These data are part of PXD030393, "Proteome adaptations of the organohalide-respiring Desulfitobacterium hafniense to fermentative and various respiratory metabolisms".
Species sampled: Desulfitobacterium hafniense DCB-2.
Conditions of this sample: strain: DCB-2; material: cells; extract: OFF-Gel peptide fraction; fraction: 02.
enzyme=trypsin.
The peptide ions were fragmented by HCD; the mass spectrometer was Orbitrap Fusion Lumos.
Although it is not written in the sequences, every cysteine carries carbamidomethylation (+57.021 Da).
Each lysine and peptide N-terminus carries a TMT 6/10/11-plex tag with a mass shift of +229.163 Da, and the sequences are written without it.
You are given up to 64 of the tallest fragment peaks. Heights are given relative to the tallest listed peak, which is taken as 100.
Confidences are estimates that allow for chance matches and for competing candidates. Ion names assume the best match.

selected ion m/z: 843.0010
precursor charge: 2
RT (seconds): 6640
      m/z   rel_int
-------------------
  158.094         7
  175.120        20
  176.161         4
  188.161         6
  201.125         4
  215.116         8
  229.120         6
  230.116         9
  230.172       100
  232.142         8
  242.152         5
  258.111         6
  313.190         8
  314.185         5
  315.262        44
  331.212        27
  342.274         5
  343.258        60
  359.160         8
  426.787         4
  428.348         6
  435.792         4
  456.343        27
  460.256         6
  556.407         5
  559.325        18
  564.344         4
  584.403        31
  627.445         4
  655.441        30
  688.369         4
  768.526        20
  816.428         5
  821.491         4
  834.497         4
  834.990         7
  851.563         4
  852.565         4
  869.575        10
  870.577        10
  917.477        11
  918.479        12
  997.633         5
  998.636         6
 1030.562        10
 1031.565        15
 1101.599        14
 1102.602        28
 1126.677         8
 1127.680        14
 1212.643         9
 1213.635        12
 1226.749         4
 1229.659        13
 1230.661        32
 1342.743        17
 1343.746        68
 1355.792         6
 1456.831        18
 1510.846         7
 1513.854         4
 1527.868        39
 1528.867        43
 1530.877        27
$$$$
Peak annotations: 175.120 (y1); 232.142 (y2); 331.212 (y3); 460.256 (y4); 559.325 (y5); 688.369 (y6); 816.428 (y7); 917.477 (y8); 1030.562 (y9); 1101.599 (y10); 1229.659 (y11); 1342.743 (y12); 343.258 (b1); 456.343 (b2); 584.403 (b3); 655.441 (b4); 768.526 (b5); 869.575 (b6); 997.633 (b7); 1126.677 (b8); 158.094 (y1-NH3); 215.116 (y2-NH3); 314.185 (y3-NH3); 1212.643 (y11-NH3); 851.563 (b6-H2O); 315.262 (a1); 428.348 (a2); 556.407 (a3); 627.445 (a4); 201.125 (EV-CO internal); 229.120 (EV internal); 230.116 (TQ internal); 242.152 (IQ internal); 258.111 (QE internal); 313.190 (IQA internal); 359.160 (TQE internal); 230.172 (tag ion); 852.565 (b6-H2O 13C); 870.577 (b6 13C); 918.479 (y8 13C)
Best candidate: IIQALTQEVEVGR
Estimated confidence: almost certain
Mods: only the fixed ones; Molecular formula: C71[13C]4H130N19[15N]O23; Calculated monoisotopic mass: 1683.9722 Da; Explained intensity: 62%; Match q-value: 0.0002; From protein: Polyribonucleotide nucleotidyltransferase (pnp, B8FR00); Protein positions: 616-628; Taxon: Desulfitobacterium hafniense; Neutral mass: 1683.987 Da